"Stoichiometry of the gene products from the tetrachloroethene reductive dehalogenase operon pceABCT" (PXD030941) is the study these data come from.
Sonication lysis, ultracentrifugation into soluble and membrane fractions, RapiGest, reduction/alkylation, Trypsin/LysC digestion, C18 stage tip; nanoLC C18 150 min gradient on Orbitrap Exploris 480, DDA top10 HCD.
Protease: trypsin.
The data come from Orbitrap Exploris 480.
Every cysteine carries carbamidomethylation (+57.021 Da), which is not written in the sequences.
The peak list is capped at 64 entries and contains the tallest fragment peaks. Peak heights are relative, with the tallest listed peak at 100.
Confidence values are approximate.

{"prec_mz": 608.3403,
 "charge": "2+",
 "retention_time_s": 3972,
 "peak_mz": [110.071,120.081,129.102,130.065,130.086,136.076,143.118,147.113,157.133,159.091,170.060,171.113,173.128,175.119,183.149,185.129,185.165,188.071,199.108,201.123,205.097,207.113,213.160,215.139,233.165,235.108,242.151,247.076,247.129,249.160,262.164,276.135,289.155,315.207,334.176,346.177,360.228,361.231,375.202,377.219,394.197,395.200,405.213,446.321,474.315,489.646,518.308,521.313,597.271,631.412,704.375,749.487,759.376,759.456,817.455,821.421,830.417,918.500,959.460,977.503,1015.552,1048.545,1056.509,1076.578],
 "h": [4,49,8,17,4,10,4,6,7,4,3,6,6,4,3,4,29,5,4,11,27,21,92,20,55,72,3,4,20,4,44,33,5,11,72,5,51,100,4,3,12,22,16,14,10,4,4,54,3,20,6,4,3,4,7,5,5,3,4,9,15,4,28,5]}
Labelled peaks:
| m/z | ion |
|---|---|
| 175.119 | y1 |
| 518.308 | y4 |
| 704.375 | y6 |
| 817.455 | y7 |
| 918.500 | y8 |
| 1015.552 | y9 |
| 201.123 | b2 |
| 173.128 | a2 |
| 120.081 | F immonium |
Possible identities:
1. SLPTIADVPFR (90%)
Formula: C56H90N14O16 | Calculated monoisotopic mass: 1214.6659 Da | Mass error: +0.1 ppm | Matched intensity: 10% | Bonds covered: 6 of 10 | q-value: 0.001 | Residues the ladder does not order: S1-L2, A6-D7, V8-F10